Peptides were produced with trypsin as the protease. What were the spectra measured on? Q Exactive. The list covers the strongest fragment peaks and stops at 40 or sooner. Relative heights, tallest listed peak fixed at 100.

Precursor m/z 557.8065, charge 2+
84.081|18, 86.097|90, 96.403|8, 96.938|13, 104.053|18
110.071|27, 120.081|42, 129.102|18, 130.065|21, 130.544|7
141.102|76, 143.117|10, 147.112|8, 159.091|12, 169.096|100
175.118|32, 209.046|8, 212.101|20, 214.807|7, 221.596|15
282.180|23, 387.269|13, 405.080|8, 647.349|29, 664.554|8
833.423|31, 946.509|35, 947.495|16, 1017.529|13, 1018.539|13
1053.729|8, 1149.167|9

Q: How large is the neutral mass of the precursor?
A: By the relation M = (m/z − 1.00728) × 2, M is 1113.598 Da.

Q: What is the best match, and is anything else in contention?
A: PALWMEVLR (prob. 99%)

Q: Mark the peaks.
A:
| m/z | ion |
|---|---|
| 175.118 | y1 +R |
| 387.269 | y3 +VL |
| 647.349 | y5 +ME |
| 833.423 | y6 +W |
| 946.509 | y7 +L |
| 169.096 | b2 +PA |
| 282.180 | b3 +L |
| 141.102 | a2 |
| 86.097 | imm L/I |
| 104.053 | imm M |
| 159.091 | imm W |

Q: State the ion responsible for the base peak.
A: The peak at m/z 169.096 is the ion b2, which here means the first 2 residues (PA), charge 1+.